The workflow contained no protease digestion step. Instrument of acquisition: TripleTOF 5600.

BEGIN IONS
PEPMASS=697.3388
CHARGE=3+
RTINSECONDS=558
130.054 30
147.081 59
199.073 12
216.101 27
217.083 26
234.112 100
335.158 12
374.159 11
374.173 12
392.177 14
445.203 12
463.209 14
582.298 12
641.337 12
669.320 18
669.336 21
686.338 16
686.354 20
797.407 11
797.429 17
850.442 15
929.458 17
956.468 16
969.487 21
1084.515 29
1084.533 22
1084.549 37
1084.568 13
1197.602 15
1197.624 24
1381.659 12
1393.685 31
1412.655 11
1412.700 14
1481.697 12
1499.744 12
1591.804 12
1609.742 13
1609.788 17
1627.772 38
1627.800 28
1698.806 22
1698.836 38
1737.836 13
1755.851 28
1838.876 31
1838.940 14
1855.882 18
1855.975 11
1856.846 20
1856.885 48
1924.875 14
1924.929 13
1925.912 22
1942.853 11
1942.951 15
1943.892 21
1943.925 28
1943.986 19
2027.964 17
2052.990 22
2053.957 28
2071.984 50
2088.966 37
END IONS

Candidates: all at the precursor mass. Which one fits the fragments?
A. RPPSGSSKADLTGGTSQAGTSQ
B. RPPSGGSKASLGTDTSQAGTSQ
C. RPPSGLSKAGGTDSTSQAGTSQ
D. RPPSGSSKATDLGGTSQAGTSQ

Selected: D, RPPSGSSKATDLGGTSQAGTSQ. b and y ions with a match: 16 for A, 12 for B, 12 for C and 18 for D.

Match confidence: 0.99
Peak assignments: 234.112 y2, 147.081 y1, 1856.885 b20, 1698.836 b18, 1838.876 b20-H2O, 130.054 y1-NH3, 1943.925 b21, 1627.800 b17, 1755.851 b19, 216.101 y2-H2O, 217.083 y2-NH3, 1197.624 b12, 1925.912 b21-H2O, 1084.533 b11, 969.487 b10, 669.336 b7, 797.429 b8, 1609.788 b17-H2O, 850.442 b9-H2O, 392.177 y4, 1412.700 b15, 463.209 y5, 1737.836 b19-H2O, 335.158 y3, 374.173 y4-H2O, 641.337 a7, 1499.744 b16, 445.203 y5-H2O, 1481.697 b16-H2O, 582.298 b6